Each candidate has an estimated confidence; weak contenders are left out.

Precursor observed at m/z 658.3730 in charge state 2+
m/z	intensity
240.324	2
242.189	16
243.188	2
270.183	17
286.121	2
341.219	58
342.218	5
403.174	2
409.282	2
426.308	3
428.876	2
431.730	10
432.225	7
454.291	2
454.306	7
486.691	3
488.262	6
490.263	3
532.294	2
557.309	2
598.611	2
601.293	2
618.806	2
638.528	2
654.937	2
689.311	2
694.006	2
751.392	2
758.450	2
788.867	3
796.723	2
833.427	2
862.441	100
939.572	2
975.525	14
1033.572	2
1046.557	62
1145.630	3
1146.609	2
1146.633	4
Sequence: (+57.02)-LVALPFQLDSR 85%
Precursor mass error: +1.4 ppm | Bonds covered: 6 of 10 | Protein: Fc gamma binding protein (FCGBP, A0AAA9SGY6) | Position in protein: 2156-2166
Peaks accounted for: 862.441 -> y7; 1046.557 -> y9; 341.219 -> b3; 270.183 -> b2; 242.189 -> a2; 975.525 -> y8; 431.730 -> y7(2+); 454.306 -> b4; 488.262 -> y8(2+); 1146.633 -> y10 iso1; 490.263 -> y4; 1145.630 -> y10; 426.308 -> a4; 939.572 -> b8; 601.293 -> y5-NH3

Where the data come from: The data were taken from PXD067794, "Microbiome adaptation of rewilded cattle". Material from Bos taurus was analysed. Microbial cells washed off faeces with tert-butanol/Tween buffer, bead-beaten in SDS lysis buffer, cleaned by SDS-PAGE, in-gel trypsin digestion; nano-LC-MS/MS on a timsTOF Pro. Sample conditions: material: feces; setting: rewilded free-ranging herd, forest and coastal foraging; extract: microbial cell protein, in-gel tryptic digest. Proteolytic enzyme: trypsin. Instrument of acquisition: timsTOF Pro.